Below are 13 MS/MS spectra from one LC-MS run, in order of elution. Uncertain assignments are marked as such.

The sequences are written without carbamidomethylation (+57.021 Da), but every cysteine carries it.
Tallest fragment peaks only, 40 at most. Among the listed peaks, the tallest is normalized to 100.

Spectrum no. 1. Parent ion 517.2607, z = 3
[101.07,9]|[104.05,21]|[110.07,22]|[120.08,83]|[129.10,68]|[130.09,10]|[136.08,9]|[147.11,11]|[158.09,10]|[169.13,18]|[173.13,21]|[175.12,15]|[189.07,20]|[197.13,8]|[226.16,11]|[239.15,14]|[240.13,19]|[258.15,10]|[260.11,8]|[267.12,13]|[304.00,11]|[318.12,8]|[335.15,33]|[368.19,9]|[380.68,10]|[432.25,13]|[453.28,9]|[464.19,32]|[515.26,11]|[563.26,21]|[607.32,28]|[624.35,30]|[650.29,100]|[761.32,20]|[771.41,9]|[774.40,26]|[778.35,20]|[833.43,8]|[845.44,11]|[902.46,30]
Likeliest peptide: KQPVGNFQSVECR at M+1
Chance of being right: 99%
Other possibilities: none
Peak assignments: 101.07 Imm-Q | 120.08 Imm-F | 158.09 y1-NH3 | 169.13 int PV-CO | 175.12 y1 | 197.13 int PV | 239.15 b2-H2O | 240.13 b2-NH3 | 318.12 y2-NH3 | 335.15 y2 | 368.19 int PVGN | 380.68 y6-H2O^2+ | 453.28 b4 | 464.19 y3 | 515.26 int PVGNF | 563.26 y4 | 607.32 b6-NH3 | 624.35 b6 | 650.29 y5 | 761.32 y6-NH3 | 771.41 b7 | 778.35 y6

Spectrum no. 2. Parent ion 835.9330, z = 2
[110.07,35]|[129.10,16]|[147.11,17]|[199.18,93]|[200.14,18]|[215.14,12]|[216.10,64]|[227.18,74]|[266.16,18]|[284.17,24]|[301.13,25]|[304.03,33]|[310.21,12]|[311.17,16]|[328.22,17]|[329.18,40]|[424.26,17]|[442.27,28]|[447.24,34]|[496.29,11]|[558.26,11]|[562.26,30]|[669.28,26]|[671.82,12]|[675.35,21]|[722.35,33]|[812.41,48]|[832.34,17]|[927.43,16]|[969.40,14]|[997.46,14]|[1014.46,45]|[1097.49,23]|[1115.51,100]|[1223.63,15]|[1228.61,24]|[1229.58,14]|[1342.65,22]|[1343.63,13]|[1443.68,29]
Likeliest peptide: ILTNITSDHLDYHK at M+1
Chance of being right: 99%
Other possibilities: none
Peak assignments: 110.07 Imm-H | 129.10 y1-H2O | 147.11 y1 | 199.18 a2 | 215.14 int LT | 216.10 int TN | 227.18 b2 | 266.16 y2-H2O | 284.17 y2 | 301.13 int YH | 310.21 b3-H2O | 311.17 int LTN-H2O | 328.22 b3 | 329.18 int LTN | 424.26 b4-H2O | 442.27 b4 | 447.24 y3 | 558.26 y9^2+ | 562.26 y4 | 671.82 y11^2+ | 675.35 y5 | 722.35 y12^2+ | 812.41 y6 | 927.43 y7 | 1014.46 y8 | 1097.49 y9-H2O | 1115.51 y9 | 1223.63 b11 | 1228.61 y10 | 1342.65 y11 | 1443.68 y12

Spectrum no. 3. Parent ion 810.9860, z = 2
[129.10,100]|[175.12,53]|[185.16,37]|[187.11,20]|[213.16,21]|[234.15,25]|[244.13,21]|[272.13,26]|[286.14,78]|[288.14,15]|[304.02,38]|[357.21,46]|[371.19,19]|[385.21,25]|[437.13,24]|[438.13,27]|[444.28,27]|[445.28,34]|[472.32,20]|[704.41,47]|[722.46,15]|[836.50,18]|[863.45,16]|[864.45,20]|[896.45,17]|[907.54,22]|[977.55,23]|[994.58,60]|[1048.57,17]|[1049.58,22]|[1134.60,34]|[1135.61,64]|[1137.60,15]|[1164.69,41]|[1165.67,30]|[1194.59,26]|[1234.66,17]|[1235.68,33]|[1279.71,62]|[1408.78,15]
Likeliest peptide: VLKDGLSANHILAIR at M+1
Chance of being right: 99%
Other possibilities: none
Peak assignments: 175.12 y1 | 185.16 a2 | 213.16 b2 | 286.14 int DGL | 357.21 b7^2+ | 472.32 y4 | 704.41 y13^2+ | 722.46 y6 | 836.50 y7 | 907.54 y8 | 977.55 y9-NH3 | 994.58 y9 | 1164.69 y11 | 1279.71 y12

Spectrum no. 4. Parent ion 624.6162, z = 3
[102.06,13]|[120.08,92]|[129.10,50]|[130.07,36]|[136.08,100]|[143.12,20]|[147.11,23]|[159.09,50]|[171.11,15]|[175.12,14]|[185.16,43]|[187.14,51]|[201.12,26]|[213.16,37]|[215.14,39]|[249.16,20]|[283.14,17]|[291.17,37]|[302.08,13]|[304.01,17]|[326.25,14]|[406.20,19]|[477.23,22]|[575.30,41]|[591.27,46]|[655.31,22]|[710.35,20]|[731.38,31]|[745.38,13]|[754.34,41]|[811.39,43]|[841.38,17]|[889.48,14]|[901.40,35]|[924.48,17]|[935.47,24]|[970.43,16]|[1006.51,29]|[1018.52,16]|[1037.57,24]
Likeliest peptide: KYAYEWEFYNADGSK at M+1
Chance of being right: 99%
Other possibilities: none
Peak assignments: 102.06 Imm-E | 120.08 Imm-F | 129.10 y1-H2O | 136.08 Imm-Y | 147.11 y1 | 159.09 Imm-W | 291.17 y3 | 406.20 y4 | 477.23 y5 | 591.27 y6 | 655.31 b5 | 754.34 y7 | 841.38 b6 | 901.40 y8 | 970.43 b7

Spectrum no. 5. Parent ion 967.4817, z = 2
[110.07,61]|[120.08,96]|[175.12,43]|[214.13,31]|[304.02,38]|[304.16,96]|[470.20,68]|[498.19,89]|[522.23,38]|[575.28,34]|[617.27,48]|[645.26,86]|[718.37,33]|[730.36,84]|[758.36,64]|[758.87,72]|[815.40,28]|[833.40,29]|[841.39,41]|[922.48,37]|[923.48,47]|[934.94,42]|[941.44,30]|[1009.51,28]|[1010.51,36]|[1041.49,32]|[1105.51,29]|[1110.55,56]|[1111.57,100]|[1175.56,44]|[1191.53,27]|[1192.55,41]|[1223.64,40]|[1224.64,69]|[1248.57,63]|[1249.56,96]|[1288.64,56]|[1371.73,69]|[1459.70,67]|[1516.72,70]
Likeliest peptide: VGFLGPIGSYTHQ[+0.9840]AAEER at M+1
Chance of being right: 75%
Other possibilities: VGFLGPIGSYTHQAAEER at M+2 (5%)
A deamidated peptide is hard to tell from a heavier isotope of the unmodified one.
Peak assignments under the best match: 110.07 Imm-H | 120.08 Imm-F | 175.12 y1 | 304.16 b3 | 575.28 y5 | 730.36 y13^2+ | 758.87 y14^2+ | 815.40 b16^2+ | 841.39 y7 | 1105.51 y9 | 1192.55 y10 | 1249.56 y11 | 1459.70 y13 | 1516.72 y14

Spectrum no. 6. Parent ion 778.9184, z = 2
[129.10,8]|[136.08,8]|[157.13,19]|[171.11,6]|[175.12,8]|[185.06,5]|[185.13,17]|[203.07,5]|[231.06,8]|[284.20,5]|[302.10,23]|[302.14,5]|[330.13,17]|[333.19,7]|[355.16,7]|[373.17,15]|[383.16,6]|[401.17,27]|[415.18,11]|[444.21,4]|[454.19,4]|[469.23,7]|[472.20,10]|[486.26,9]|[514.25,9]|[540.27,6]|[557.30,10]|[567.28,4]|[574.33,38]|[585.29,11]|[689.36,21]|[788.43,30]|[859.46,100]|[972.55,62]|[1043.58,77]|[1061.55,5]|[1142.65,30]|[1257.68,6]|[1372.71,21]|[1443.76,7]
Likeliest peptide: IAN[+0.9840]DVAIAVDQLGTR
Chance of being right: 99%
Other possibilities: none
Peak assignments: 157.13 a2 | 171.11 int VA | 175.12 y1 | 185.13 b2 | 203.07 int N[+0.9840]D-CO | 231.06 int N[+0.9840]D | 284.20 int VAI | 302.10 int AN[+0.9840]D | 330.13 int N[+0.9840]DV | 333.19 y3 | 401.17 int AN[+0.9840]DV | 415.18 b4 | 514.25 b5 | 557.30 a6 | 567.28 b6-H2O | 574.33 y5 | 585.29 b6 | 689.36 y6 | 788.43 y7 | 859.46 y8 | 972.55 y9 | 1043.58 y10 | 1142.65 y11 | 1257.68 y12 | 1372.71 y13

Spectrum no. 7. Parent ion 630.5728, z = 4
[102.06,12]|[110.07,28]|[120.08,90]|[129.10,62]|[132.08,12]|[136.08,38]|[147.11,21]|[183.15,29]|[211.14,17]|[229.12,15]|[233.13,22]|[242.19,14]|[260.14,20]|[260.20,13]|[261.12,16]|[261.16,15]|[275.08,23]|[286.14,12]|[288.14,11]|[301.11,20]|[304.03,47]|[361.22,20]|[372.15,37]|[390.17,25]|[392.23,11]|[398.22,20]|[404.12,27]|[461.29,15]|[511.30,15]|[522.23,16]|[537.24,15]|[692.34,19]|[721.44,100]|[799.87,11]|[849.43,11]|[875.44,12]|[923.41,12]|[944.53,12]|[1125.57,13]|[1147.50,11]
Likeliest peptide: NCEINQYKPYEFPIPLLHNK at M+2
Chance of being right: 90%
Other possibilities: none
Peak assignments: 102.06 Imm-E | 110.07 Imm-H | 120.08 Imm-F | 129.10 y1-H2O | 136.08 Imm-Y | 147.11 y1 | 183.15 int PI-CO | 211.14 int PI | 233.13 int PY-CO | 261.12 int PY | 261.16 y2 | 275.08 b2 | 361.22 y6^2+ | 372.15 int PYE-H2O | 390.17 int PYE | 398.22 y3 | 404.12 b3 | 461.29 int PLLH | 511.30 y4 | 721.44 y6

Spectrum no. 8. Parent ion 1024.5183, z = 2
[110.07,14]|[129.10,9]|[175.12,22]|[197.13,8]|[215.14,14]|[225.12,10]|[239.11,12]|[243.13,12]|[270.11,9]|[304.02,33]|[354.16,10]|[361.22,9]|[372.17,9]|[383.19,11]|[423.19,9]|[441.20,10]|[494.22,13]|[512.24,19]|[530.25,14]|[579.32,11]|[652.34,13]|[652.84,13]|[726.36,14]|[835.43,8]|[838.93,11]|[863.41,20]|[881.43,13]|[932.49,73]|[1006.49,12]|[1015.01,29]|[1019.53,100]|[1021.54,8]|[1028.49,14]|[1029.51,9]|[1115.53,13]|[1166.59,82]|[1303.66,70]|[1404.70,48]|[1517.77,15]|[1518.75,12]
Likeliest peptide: ELESALTHFSPQQAFSVR at M+1
Chance of being right: 99%
Other possibilities: none
Peak assignments: 110.07 Imm-H | 175.12 y1 | 215.14 a2 | 225.12 b2-H2O | 239.11 int TH | 243.13 b2 | 354.16 b3-H2O | 361.22 y3 | 372.17 b3 | 441.20 b4-H2O | 512.24 b5-H2O | 530.25 b5 | 579.32 y5 | 652.34 y11^2+ | 652.84 y11^2+ isotope | 726.36 b7-H2O | 835.43 y7 | 863.41 b8-H2O | 881.43 b8 | 932.49 y8 | 1015.01 parent-H2O^2+ | 1019.53 y9 | 1028.49 b9 | 1115.53 b10 | 1166.59 y10 | 1303.66 y11 | 1404.70 y12 | 1517.77 y13

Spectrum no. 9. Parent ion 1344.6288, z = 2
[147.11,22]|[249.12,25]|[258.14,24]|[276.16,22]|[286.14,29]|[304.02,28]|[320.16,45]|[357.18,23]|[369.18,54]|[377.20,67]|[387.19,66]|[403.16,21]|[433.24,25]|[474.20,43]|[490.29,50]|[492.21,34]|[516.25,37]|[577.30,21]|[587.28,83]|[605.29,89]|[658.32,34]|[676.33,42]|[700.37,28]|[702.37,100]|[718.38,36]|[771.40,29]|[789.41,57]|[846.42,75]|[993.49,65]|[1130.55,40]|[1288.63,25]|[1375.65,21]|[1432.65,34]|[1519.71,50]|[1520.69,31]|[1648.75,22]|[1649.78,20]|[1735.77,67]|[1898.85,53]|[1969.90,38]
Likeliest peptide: GDITFALAYSESGSGTHFGSPDITEK at M+1
Chance of being right: 99%
Other possibilities: none
Peak assignments: 147.11 y1 | 249.12 int TF | 258.14 a3 | 276.16 y2 | 286.14 b3 | 320.16 int TFA | 369.18 b4-H2O | 377.20 y3 | 387.19 b4 | 433.24 int ITFA | 490.29 y4 | 516.25 b5-H2O | 577.30 a6 | 587.28 b6-H2O | 605.29 b6 | 700.37 b7-H2O | 702.37 y6 | 718.38 b7 | 771.40 b8-H2O | 789.41 b8 | 846.42 y8 | 993.49 y9 | 1130.55 y10 | 1288.63 y12 | 1375.65 y13 | 1432.65 y14 | 1519.71 y15 | 1648.75 y16 | 1735.77 y17 | 1898.85 b19 | 1969.90 y19

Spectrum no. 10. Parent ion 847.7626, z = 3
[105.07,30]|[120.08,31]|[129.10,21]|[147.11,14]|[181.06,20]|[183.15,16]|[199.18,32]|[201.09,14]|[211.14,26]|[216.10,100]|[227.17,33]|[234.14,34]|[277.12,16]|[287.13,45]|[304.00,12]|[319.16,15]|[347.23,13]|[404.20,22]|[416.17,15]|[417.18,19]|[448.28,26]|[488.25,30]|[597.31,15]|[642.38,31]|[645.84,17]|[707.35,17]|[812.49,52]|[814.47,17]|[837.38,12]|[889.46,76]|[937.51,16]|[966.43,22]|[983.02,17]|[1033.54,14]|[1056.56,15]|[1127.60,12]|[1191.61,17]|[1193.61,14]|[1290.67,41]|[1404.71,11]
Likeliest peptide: SQAEFSIPLYNPHDEPPAVTISK at M+1
Chance of being right: 99%
Other possibilities: none
Peak assignments: 120.08 Imm-F | 129.10 y1-H2O | 147.11 y1 | 183.15 int IP-CO | 201.09 int AE | 211.14 int IP | 216.10 b2 | 234.14 y2 | 277.12 int EF | 287.13 b3 | 347.23 y3 | 416.17 b4 | 448.28 y4 | 488.25 int PLYN | 597.31 y11^2+ | 645.84 y12^2+ | 812.49 y8 | 889.46 y16^2+ | 1056.56 y10 | 1193.61 y11 | 1290.67 y12 | 1404.71 y13

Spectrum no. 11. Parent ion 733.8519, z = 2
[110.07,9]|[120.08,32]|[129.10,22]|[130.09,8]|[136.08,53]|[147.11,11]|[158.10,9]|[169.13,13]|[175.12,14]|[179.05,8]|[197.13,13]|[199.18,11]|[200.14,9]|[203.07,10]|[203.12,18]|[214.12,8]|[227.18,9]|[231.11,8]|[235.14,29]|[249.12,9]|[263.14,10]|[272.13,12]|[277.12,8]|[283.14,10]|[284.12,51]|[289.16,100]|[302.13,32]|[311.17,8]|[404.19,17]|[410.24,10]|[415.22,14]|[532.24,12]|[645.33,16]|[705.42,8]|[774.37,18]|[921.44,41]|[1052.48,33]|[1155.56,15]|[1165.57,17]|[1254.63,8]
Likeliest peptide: DSVLMFELQN[+0.9840]NR
Chance of being right: 95%
Other possibilities: none
Peak assignments: 120.08 Imm-F | 175.12 y1 | 203.07 b2 | 249.12 int FE-CO | 277.12 int FE | 284.12 b3-H2O | 289.16 y2 | 302.13 b3 | 404.19 y3 | 415.22 b4 | 532.24 y4 | 645.33 y5 | 774.37 y6 | 921.44 y7 | 1052.48 y8 | 1165.57 y9

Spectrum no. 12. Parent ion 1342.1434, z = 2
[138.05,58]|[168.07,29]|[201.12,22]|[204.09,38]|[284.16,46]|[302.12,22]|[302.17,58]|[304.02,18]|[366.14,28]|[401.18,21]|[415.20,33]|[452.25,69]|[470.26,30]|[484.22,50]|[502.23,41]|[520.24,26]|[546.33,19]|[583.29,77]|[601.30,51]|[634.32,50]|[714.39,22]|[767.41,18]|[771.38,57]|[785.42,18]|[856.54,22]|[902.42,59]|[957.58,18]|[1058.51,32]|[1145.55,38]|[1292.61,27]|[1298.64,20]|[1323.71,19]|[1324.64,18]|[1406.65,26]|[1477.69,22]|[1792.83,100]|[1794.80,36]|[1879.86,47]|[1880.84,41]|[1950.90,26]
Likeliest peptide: SLTMSVLASPSMANFSGVMHGGELMK at M+1
Chance of being right: 99%
Other possibilities: none
Peak assignments: 201.12 b2 | 284.16 b3-H2O | 302.17 b3 | 415.20 b4-H2O | 502.23 b5-H2O | 520.24 b5 | 601.30 b6-H2O | 634.32 y6 | 714.39 b7-H2O | 771.38 y7 | 785.42 b8-H2O | 902.42 y8 | 1058.51 y10 | 1145.55 y11 | 1292.61 y12 | 1406.65 y13 | 1477.69 y14 | 1792.83 y17 | 1879.86 y18 | 1950.90 y19

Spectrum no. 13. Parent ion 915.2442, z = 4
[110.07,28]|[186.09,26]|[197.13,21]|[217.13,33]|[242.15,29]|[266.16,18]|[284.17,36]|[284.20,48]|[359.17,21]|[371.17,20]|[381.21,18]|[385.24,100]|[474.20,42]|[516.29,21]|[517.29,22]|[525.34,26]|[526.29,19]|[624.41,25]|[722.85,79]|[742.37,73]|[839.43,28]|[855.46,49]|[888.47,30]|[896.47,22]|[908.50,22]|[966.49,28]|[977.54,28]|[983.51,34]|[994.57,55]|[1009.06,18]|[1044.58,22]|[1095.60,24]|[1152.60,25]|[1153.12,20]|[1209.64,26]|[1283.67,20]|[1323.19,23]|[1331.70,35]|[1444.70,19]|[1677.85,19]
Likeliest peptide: IGLLQVNANAPFNDTAIILHNTQTLQISELEHK at M+2
Chance of being right: 90%
Other possibilities: none
Peak assignments: 110.07 Imm-H | 186.09 int NA | 242.15 int LQ | 266.16 y2-H2O | 284.17 y2 | 284.20 b3 | 359.17 int PFN | 371.17 int NANA | 474.20 int PFND | 525.34 b5 | 526.29 y4 | 624.41 b6 | 742.37 y6 | 839.43 y14^2+ | 855.46 y7 | 966.49 y8-NH3 | 977.54 b10-NH3 | 983.51 y8 | 994.57 b10 | 1009.06 y17^2+ | 1044.58 y18^2+ | 1152.60 y20^2+ | 1209.64 y21^2+ | 1323.19 y23-NH3^2+ | 1331.70 y23^2+ | 1677.85 y14

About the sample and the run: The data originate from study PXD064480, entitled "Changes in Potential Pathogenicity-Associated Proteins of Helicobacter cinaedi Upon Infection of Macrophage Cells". Species sampled: Helicobacter cinaedi CCUG 18818 = ATCC BAA-847. Recorded for this sample: strain: ATCC BAA-847. Enzyme: trypsin. Spectra were acquired on Q Exactive HF.